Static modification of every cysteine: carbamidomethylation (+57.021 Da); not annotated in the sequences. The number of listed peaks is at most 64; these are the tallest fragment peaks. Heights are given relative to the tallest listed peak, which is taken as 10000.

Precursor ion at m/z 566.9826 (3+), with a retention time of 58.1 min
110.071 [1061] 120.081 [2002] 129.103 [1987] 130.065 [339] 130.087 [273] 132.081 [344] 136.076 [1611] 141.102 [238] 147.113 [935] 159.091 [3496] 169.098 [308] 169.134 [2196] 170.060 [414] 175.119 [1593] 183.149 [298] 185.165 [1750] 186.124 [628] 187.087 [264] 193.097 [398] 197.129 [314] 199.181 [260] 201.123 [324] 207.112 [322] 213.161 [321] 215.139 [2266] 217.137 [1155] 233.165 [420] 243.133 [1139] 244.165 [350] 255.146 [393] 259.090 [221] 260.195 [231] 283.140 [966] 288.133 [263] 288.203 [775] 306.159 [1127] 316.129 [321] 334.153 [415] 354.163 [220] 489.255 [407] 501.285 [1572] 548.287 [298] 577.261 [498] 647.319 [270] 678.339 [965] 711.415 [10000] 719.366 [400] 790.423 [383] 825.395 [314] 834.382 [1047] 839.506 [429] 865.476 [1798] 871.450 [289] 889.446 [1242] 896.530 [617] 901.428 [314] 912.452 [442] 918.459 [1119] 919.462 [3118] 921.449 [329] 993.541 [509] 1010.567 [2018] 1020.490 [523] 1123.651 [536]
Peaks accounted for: y7 at 711.415, imm. W at 159.091, a2 at 215.139, y10 at 1010.567, imm. F at 120.081, y1 at 175.119, y5 at 501.285, b2 at 243.133, int WF-CO at 306.159, int GK at 186.124, y9 at 896.530, y11 at 1123.651, y10-NH3 at 993.541, y8 at 839.506, int WF at 334.153, int EW at 316.129, int EW-CO at 288.133
Call: IEWFINGKPLPTGAR - 99%
Theoretical neutral mass: 1697.9253 Da
Share of listed intensity explained: 47%
Cleavages seen: 8 of 14
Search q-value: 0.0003
Protein: Titin (LOC551259, A0A7M7ML53)
Position in protein: 7988-8002
Protein's organism: Apis mellifera
Residues whose order the peaks leave open: I1-E2, W3-F4, P9-L10, P11-A14

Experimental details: Organism(s): Apis mellifera. The protease used was trypsin. Measurements were performed with Q Exactive as the instrument.